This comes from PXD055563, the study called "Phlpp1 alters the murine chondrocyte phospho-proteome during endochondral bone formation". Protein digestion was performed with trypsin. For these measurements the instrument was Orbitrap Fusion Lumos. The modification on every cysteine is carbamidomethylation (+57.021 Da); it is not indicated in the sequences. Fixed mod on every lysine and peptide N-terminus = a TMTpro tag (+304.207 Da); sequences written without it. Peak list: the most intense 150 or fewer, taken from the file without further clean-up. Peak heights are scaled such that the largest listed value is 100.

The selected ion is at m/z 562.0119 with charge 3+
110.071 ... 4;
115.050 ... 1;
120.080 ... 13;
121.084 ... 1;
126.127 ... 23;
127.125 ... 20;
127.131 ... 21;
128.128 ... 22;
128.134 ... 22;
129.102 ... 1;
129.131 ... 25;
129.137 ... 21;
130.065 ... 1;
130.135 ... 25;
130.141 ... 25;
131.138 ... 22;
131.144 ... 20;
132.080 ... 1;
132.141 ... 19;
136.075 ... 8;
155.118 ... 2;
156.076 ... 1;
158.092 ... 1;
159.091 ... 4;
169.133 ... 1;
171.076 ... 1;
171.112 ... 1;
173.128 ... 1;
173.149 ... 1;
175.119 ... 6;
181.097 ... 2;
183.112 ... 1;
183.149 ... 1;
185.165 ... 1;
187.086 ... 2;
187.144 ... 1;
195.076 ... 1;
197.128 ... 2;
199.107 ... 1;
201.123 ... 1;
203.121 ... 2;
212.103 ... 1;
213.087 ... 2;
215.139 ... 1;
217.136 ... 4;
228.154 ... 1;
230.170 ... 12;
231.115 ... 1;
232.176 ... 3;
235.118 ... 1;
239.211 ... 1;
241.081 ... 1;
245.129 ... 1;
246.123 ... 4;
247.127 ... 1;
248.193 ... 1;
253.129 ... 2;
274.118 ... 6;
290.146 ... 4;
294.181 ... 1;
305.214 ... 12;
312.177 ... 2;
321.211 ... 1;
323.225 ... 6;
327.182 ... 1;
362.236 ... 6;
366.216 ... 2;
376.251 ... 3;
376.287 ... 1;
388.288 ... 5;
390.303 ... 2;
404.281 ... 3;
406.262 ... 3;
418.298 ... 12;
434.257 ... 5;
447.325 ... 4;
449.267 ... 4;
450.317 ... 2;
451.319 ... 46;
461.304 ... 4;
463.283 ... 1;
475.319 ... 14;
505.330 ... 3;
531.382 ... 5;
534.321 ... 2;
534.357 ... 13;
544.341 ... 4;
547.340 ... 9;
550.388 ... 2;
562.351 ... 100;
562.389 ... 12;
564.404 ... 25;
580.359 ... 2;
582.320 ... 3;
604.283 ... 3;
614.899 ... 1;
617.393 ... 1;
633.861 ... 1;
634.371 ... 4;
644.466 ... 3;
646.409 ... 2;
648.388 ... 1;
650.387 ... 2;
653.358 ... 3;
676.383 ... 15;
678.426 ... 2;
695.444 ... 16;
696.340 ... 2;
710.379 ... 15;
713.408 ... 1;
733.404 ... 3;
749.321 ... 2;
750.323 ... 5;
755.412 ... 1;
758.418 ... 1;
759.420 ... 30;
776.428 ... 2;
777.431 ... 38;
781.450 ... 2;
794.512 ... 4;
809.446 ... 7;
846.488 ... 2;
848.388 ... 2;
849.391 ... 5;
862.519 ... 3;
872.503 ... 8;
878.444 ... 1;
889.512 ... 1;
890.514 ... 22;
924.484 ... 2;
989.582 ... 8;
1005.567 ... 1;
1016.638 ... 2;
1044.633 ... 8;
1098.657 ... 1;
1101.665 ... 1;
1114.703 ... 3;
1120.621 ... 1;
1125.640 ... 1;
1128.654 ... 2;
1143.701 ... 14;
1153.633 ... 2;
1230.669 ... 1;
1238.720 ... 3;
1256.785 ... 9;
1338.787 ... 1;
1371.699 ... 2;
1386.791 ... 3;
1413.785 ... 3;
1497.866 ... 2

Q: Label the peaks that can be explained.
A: y1 (451.319) | b4 (777.431) | b4-H2O (759.420) | y2 (564.404) | reporter ion (129.131) | reporter ion (130.141) | reporter ion (130.135) | reporter ion (126.127) | reporter ion (128.128) | b5 (890.514) | reporter ion (128.134) | reporter ion (131.138) | reporter ion (127.131) | reporter ion (129.137) | reporter ion (131.144) | reporter ion (127.125) | reporter ion (132.141) | y3 (695.444) | b3 (676.383) | whole tag (305.214) | b1 (418.298) | b2 (547.340) | b5-H2O (872.503) | b6 (989.582) | y4 (794.512) | int. ML-CO (217.136) | a5 (862.519) | a1 (390.303) | int. TL-H2O (197.128) | int. VM-CO (203.121) | a3 (648.388) | int. TL-CO (187.144) | int. TL (215.139) | b7 (1120.621) | int. VM (231.115) | int. ML (245.129)

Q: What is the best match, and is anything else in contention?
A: LEETLVMLK
Assignment confidence: high, 99%

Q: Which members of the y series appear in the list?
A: y1, y2, y3 and y4.

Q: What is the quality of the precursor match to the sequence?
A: The calculated m/z is 562.0119, so the error is +0.1 ppm.

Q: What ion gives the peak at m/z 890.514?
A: m/z 890.514: b5, the first 5 residues (LEETL), charge 1+.

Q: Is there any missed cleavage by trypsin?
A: None.